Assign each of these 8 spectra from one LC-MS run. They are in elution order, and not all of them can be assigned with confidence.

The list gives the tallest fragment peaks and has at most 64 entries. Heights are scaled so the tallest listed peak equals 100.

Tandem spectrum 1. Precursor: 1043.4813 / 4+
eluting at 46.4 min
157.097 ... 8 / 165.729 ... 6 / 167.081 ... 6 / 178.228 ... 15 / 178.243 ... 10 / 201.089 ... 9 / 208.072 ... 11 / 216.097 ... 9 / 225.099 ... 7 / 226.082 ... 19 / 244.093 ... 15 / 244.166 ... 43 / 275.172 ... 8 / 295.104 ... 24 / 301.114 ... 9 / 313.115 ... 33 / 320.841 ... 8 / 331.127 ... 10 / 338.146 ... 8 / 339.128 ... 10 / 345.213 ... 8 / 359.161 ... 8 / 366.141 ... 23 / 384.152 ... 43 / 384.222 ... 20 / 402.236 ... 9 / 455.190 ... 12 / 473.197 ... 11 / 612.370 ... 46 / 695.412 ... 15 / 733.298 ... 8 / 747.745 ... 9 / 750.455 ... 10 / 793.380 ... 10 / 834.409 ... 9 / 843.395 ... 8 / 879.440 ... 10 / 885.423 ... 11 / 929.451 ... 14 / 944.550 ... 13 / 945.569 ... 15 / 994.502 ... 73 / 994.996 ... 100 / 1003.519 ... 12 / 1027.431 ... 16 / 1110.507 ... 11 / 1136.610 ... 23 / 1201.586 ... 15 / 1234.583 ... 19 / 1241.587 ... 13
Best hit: ENSAAPS[Phospho]PGRPQSAS[Phospho]PAKEEQKSETLVNAQQT[Phospho]PLGTPK
P(correct): 20%
Other candidates: ENSAAPSPGRPQS[Phospho]AS[Phospho]PAKEEQKSETLVNAQQT[Phospho]PLGTPK (prob. 5%); ENSAAPSPGRPQSAS[Phospho]PAKEEQKS[Phospho]ETLVNAQQT[Phospho]PLGTPK (prob. 5%); ENSAAPS[Phospho]PGRPQS[Phospho]ASPAKEEQKSETLVNAQQT[Phospho]PLGTPK (prob. 5%)
Marked peaks, assuming the first: 244.166 y2, 345.213 y3, 402.236 y4, 612.370 y6, 793.380 y7, 1234.583 y11, 244.093 b2, 331.127 b3, 473.197 b5, 384.222 y4-H2O, 695.412 y7-H3PO4, 1136.610 y11-H3PO4, 226.082 b2-H2O, 313.115 b3-H2O, 384.152 b4-H2O, 455.190 b5-H2O, 216.097 a2

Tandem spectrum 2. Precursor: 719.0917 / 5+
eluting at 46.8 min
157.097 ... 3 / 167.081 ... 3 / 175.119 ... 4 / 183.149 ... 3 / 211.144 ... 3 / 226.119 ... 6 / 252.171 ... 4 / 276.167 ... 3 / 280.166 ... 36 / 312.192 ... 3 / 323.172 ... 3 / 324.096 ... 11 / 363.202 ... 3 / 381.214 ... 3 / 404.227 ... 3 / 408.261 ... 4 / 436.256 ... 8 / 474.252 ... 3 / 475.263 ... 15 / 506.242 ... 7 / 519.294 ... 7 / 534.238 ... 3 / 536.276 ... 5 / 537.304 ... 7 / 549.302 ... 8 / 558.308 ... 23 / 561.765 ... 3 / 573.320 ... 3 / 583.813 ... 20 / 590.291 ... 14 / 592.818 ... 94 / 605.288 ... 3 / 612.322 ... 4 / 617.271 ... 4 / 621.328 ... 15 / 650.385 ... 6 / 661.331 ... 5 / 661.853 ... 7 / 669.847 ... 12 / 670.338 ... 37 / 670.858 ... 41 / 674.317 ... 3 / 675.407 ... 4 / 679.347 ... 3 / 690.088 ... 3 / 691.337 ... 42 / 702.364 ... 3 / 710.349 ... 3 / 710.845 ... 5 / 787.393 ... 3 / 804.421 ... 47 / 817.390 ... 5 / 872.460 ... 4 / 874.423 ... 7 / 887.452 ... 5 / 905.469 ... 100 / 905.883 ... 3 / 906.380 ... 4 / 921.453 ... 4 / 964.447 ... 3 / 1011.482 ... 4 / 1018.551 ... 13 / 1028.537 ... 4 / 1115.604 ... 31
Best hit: S[Phospho]STSFDDDAGRRHSWHDEDDETFDESPELK via the M+1 peak
P(correct): 40%
Other candidates: SS[Phospho]TSFDDDAGRRHSWHDEDDETFDESPELK via the M+1 peak (prob. 10%); SSTS[Phospho]FDDDAGRRHSWHDEDDETFDESPELK via the M+1 peak (prob. 5%)
Marked peaks, assuming the first: 573.320 y5, 702.364 y6, 817.390 y7, 964.447 y8

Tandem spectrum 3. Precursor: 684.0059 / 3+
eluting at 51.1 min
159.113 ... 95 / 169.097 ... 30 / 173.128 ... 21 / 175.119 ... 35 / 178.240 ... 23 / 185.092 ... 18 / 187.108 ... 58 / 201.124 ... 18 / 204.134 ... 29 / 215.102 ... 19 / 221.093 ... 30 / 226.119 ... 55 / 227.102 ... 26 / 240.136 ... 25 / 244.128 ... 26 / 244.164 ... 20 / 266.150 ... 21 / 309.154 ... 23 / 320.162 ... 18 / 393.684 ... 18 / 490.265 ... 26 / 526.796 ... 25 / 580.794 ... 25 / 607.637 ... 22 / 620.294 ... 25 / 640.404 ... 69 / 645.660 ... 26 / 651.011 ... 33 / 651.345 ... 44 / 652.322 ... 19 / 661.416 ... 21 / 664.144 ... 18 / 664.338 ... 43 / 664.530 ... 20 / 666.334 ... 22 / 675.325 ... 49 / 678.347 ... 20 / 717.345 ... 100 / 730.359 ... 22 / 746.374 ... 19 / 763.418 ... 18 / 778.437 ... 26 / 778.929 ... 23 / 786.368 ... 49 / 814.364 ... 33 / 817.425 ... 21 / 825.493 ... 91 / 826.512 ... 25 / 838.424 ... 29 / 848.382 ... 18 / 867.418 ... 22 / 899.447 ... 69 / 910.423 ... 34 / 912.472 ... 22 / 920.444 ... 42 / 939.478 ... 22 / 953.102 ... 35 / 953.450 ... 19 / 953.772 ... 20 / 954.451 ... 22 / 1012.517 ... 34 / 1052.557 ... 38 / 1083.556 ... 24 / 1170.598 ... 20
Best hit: KFVDKYSALLS[Phospho]PSEQEK via the M+1 peak
P(correct): 99%
PTMs: phosphorylation on S11
Marked peaks: 620.294 y5, 717.345 y6, 490.265 b4, 939.478 b8, 1052.557 b9, 526.796 b9++, 786.368 y7-H3PO4, 393.684 y7-H3PO4++, 899.447 y8-H3PO4, 1012.517 y9-H3PO4, 1083.556 y10-H3PO4, 1170.598 y11-H3PO4, 763.418 b6-H2O, 838.424 b15-H3PO4++, 651.011 prec-H3PO4+++, 651.345 prec-H3PO4+++ iso1

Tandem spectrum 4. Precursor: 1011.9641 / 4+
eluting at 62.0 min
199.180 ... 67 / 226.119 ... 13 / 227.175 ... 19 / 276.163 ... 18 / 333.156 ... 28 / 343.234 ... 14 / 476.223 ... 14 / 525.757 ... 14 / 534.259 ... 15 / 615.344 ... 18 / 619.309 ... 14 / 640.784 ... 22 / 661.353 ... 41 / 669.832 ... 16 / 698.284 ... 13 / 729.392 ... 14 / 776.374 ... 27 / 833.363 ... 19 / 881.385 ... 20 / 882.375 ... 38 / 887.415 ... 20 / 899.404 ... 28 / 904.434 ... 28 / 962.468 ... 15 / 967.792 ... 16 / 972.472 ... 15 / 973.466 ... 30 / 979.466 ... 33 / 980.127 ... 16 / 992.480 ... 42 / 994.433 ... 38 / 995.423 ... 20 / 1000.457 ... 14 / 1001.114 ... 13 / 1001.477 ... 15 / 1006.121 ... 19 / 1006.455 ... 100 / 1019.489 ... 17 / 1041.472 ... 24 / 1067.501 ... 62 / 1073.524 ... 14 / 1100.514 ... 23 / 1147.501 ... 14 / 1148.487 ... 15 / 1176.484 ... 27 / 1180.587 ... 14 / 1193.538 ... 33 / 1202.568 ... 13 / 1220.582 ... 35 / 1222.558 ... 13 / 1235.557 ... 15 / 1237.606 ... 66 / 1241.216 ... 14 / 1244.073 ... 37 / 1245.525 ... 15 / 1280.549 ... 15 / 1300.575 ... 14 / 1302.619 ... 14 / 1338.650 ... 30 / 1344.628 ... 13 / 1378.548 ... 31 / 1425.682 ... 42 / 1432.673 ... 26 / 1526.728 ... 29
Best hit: IISANGC[Carbamidomethyl]KVDNSSLTGESEPQTRS[Phospho]PDFTNENPLETR via the M+1 peak
P(correct): 75%
Other candidates: IISANGC[Carbamidomethyl]KVDNSSLTGESEPQT[Phospho]RSPDFTNENPLETR via the M+1 peak (prob. 10%)
Marked peaks, assuming the first: 276.163 y2, 615.344 y5, 729.392 y6, 972.472 y8, 1073.524 y9, 1220.582 y10, 1432.673 y12, 1041.472 y17++, 227.175 b2, 1202.568 y10-H2O, 992.480 y17-H3PO4++, 1100.514 y19-H3PO4++, 1193.538 y21-H3PO4++, 1244.073 y22-H3PO4++, 199.180 a2

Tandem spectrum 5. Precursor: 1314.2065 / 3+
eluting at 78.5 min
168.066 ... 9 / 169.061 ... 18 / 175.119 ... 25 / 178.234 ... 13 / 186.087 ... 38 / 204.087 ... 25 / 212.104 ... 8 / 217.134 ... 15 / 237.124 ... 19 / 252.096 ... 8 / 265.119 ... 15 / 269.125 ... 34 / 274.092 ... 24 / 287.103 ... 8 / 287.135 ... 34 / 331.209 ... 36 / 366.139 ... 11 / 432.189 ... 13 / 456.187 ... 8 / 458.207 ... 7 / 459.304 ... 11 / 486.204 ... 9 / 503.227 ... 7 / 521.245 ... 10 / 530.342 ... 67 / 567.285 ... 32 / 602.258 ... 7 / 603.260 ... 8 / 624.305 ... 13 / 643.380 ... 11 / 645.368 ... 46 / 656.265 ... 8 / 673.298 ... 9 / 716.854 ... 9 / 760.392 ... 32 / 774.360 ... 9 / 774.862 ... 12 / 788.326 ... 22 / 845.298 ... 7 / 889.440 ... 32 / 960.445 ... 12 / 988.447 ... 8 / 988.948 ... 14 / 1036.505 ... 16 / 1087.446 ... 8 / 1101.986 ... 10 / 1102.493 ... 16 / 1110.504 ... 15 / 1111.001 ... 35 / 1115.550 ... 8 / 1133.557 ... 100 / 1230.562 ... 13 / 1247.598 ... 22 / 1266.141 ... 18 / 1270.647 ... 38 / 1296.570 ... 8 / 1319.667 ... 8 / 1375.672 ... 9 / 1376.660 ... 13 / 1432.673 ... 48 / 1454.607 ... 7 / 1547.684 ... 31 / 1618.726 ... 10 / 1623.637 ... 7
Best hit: GQTYAT[Phospho]EWSDDESGNPFGGNEAN[Deamidated]GGANPFEDDAKGVR
P(correct): 90%
PTMs: phosphorylation on T6 and deamidation on N23 | Error: +5.3 ppm
Marked peaks: 175.119 y1, 331.209 y3, 459.304 y4, 530.342 y5, 645.368 y6, 760.392 y7, 889.440 y8, 1036.505 y9, 1133.557 y10, 567.285 y10++, 1247.598 y11, 624.305 y11++, 1375.672 y13, 1432.673 y14, 716.854 y14++, 774.360 y15++, 988.447 y20++, 1110.504 y22++, 186.087 b2, 287.135 b3, 1115.550 y10-H2O, 1230.562 y11-NH3, 1101.986 y22-NH3++, 169.061 b2-NH3, 269.125 b3-H2O, 432.189 b4-H2O, 503.227 b5-H2O, 1623.637 b15-H3PO4, 212.104 NP internal, 237.124 TY-CO internal, 265.119 TY internal, 602.258 PFGGNE internal, 774.862 y15++ iso1, 988.948 y20++ iso1, 1102.493 y22-NH3++ iso1, 1111.001 y22++ iso1

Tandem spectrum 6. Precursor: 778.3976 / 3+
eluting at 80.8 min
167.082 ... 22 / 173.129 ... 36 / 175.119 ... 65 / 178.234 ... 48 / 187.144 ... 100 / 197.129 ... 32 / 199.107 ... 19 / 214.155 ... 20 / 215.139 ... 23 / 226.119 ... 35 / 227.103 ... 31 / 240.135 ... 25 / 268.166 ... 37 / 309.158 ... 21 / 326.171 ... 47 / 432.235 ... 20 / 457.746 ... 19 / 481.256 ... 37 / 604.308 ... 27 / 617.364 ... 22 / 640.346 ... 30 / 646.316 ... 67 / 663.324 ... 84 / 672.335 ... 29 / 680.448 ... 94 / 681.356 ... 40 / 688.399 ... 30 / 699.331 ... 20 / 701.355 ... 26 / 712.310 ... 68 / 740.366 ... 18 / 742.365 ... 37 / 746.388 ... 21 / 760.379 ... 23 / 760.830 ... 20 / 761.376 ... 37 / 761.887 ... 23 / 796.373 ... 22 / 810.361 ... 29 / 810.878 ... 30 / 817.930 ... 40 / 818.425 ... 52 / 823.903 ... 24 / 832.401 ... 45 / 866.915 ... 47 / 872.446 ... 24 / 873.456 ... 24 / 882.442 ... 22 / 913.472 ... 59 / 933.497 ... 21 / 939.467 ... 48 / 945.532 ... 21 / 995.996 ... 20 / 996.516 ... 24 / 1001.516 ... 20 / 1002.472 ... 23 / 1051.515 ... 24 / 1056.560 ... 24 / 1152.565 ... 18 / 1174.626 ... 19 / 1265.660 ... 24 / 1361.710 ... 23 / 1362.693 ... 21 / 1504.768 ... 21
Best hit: TIQLN[Deamidated]VC[Carbamidomethyl]NSEEVEKAVETIR
P(correct): 65%
Other candidates: TIQLNVC[Carbamidomethyl]N[Deamidated]SEEVEKAVETIR (prob. 15%)
Marked peaks, assuming the first: 175.119 y1, 617.364 y5, 688.399 y6, 945.532 y8, 832.401 y14++, 995.996 y17++, 215.139 b2, 1051.515 y18-NH3++, 197.129 b2-H2O, 326.171 b3-NH3, 187.144 a2

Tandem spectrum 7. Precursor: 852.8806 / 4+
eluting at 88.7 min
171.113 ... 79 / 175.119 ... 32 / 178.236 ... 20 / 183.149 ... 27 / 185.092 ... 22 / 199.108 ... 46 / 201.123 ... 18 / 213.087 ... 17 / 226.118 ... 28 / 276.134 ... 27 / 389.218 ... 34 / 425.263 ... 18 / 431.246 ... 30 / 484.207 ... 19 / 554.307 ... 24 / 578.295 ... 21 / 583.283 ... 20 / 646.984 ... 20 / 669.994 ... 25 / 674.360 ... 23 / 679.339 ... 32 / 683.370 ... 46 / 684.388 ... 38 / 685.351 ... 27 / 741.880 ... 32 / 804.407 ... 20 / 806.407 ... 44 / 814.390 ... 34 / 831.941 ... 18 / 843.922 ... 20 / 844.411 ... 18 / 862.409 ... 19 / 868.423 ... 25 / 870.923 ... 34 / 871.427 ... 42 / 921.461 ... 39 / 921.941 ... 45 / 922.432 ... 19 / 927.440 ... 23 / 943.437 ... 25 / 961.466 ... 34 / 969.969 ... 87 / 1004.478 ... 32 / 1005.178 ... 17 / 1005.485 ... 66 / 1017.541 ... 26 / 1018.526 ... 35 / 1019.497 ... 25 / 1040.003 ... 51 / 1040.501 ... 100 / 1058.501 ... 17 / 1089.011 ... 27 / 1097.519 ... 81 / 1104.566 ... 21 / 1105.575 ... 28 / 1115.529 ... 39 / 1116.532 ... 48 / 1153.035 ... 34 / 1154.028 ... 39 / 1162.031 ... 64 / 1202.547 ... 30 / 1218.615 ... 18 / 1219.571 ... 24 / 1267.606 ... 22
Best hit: TPPSNLS[Phospho]PIEDAS[Phospho]PTEELRQAAEMEELHR via the M+1 peak
P(correct): 80%
Other candidates: TPPS[Phospho]NLSPIEDAS[Phospho]PTEELRQAAEMEELHR via the M+1 peak (prob. 15%)
Marked peaks, assuming the first: 175.119 y1, 425.263 y3, 554.307 y4, 814.390 y6, 943.437 y7, 741.880 y12++, 806.407 y13++, 870.923 y14++, 921.461 y15++, 969.969 y16++, 646.984 y16+++, 199.108 b2, 862.409 y14-NH3++, 961.466 y16-NH3++, 1004.478 y17-H3PO4++, 1040.003 y18-H3PO4++, 1097.519 y19-H3PO4++, 1162.031 y20-H3PO4++, 679.339 b7-H3PO4, 1018.526 b10-H3PO4, 171.113 a2, 185.092 PS internal, 871.427 y14++ iso1, 1040.501 y18-H3PO4++ iso1

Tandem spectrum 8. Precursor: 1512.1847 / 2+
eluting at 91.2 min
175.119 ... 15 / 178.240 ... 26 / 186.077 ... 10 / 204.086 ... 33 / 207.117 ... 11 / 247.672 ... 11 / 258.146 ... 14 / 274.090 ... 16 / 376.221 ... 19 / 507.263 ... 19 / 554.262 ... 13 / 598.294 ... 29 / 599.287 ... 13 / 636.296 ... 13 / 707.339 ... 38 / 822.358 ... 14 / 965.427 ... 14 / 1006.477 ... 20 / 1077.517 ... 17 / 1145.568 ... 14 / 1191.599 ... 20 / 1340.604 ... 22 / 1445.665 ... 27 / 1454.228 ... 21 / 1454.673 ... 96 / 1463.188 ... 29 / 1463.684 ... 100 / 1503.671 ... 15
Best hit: KSEPSSPDHGS[Phospho]SAIEQDLAALDAEMTQK via the M+1 peak
P(correct): 40%
Other candidates: KSEPSSPDHGSS[Phospho]AIEQDLAALDAEMTQK via the M+1 peak (prob. 35%); KSEPSS[Phospho]PDHGSSAIEQDLAALDAEMTQK via the M+1 peak (prob. 5%)
Marked peaks, assuming the first: 376.221 y3, 507.263 y4, 636.296 y5, 707.339 y6, 822.358 y7, 1006.477 y9, 1077.517 y10, 965.427 b9, 258.146 y2-NH3

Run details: Species: Mus musculus. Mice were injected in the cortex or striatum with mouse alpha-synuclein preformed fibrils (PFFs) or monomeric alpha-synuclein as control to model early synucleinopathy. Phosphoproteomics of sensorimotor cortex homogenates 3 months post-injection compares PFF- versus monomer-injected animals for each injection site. Sample conditions: strain: C57; material: sensorimotor cortex homogenate; treatment: monomeric alpha-synuclein (control); time: 3 months post-injection; extract: phosphopeptide enrichment (PolyMAC). Enzymatic digestion was performed using trypsin. Run on Orbitrap Fusion Lumos, fragmented with HCD.